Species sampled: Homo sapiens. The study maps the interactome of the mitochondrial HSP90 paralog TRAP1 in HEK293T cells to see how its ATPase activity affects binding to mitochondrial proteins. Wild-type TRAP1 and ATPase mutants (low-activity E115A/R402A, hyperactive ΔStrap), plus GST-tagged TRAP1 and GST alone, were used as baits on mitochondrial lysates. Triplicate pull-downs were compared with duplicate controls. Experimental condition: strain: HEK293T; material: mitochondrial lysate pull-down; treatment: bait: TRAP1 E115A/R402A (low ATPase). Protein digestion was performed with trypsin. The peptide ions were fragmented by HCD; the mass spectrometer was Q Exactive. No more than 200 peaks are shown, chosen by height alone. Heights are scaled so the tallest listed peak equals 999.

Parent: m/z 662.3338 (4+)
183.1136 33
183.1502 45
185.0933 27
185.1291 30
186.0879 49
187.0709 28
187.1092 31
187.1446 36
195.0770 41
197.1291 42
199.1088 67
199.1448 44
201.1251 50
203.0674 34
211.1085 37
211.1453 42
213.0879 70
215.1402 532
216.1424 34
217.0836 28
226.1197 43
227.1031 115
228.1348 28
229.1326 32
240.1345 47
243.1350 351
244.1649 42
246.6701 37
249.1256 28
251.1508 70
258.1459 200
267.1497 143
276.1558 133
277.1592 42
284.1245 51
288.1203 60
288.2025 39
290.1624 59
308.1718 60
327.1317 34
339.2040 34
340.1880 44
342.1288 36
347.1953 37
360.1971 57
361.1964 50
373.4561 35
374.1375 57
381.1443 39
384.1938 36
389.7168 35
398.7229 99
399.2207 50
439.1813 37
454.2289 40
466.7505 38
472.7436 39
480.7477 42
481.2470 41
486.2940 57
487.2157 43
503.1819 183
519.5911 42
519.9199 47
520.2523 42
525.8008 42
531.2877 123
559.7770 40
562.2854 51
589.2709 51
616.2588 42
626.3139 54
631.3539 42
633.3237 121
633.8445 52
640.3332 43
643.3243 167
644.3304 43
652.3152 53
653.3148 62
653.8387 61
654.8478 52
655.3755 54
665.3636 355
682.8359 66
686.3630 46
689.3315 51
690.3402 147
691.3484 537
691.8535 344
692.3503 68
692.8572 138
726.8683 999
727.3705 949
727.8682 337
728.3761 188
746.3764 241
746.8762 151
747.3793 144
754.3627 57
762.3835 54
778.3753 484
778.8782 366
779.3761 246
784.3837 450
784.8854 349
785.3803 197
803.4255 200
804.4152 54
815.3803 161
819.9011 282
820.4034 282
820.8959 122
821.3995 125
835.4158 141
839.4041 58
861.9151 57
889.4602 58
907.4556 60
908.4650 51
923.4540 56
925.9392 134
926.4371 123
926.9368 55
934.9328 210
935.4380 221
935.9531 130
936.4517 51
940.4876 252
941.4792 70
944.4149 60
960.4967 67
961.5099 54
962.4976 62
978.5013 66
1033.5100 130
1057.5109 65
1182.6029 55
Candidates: {"[Acetyl]-HKLVSDGQALPEM[Oxidation]EIHLQTNAEK": 0.85, "something unlisted": 0.15}
Mods: acetylation on the N-terminus and oxidation on M13 | Calculated mass: 2645.3119 Da | Backbone bonds with an ion: 11 of 22 | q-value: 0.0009 | From protein: Heat shock protein 75 kDa, mitochondrial (TRAP1, Q12931) | Position in protein: 129-151 | Taxon: Homo sapiens | Neutral mass: 2645.306 Da | Order not fixed by the main ion series: H1-K2, L3-Q8, P11-M13, E14-I15, T19-N20, E22-K23
Peak identities:
ion	m/z
y2-H2O	258.1459
y2	276.1558
y2 isotope	277.1592
b2-H2O	290.1624
b2	308.1718
int. LPE	340.1880
y3	347.1953
int. PEM[Oxidation]	374.1375
b8^2	454.2289
b9-H2O^2	480.7477
b9-H2O^2 isotope	481.2470
int. PEM[Oxidation]E	503.1819
y5	562.2854
y6	690.3402
y13-CH4SO^2	746.3764
y13-CH4SO^2 isotope	746.8762
y13-CH4SO^2 2nd isotope	747.3793
b7-NH3	762.3835
y13^2	778.3753
y13^2 isotope	778.8782
y13^2 2nd isotope	779.3761
y7	803.4255
y15-NH3^2	861.9151
b8-H2O	889.4602
b8	907.4556
b8 isotope	908.4650
y8-NH3	923.4540
y16-NH3^2	925.9392
y16-NH3^2 isotope	926.4371
y16-NH3^2 2nd isotope	926.9368
y8	940.4876
b9-H2O	960.4967
b9	978.5013
y10	1182.6029